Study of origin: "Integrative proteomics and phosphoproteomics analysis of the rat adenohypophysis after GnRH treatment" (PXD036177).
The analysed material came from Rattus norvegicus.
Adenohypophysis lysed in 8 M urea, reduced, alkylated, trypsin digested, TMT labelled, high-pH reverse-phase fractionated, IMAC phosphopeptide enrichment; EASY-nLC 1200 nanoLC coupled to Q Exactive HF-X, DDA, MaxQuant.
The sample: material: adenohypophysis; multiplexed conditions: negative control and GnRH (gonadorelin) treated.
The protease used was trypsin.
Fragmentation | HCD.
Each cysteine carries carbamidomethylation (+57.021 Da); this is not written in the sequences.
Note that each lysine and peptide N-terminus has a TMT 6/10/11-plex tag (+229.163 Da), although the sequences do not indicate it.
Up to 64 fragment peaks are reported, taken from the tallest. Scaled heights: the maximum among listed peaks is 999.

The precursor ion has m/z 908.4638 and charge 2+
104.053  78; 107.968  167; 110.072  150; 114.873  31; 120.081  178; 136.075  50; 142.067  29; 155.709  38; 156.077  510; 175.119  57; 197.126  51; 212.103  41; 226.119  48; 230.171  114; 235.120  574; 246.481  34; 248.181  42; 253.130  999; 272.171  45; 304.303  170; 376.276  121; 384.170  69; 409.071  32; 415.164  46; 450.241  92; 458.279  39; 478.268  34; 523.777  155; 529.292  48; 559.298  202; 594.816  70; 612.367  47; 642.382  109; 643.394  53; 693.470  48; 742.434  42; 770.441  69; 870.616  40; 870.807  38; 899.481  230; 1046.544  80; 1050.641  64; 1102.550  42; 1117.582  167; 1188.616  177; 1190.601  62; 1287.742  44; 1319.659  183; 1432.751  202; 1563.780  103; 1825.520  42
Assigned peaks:
| m/z | ion |
|---|---|
| 104.05 | imm M |
| 110.07 | imm H |
| 120.08 | imm F |
| 156.08 | y1 |
| 230.17 | cleaved tag |
| 235.12 | y2-H2O |
| 253.13 | y2 |
| 384.17 | y3 |
| 529.29 | b3 |
| 642.38 | b4 |
| 770.44 | b5 |
| 899.48 | b6 |
| 1046.54 | b7 |
| 1117.58 | b8 |
| 1188.62 | b9 |
| 1319.66 | b10 |
| 1432.75 | b11 |
| 1563.78 | b12 |
Peptide candidates:
#1 GNQLQEFAAMLMPH - near certain
Modified residues: only the fixed ones; Elemental formula: C77[13C]4H127N20[15N]O22S2; Error: +6.6 ppm; Share of listed intensity explained: 66%; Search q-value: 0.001; Species: Rattus norvegicus; Precursor neutral mass: 1814.913 Da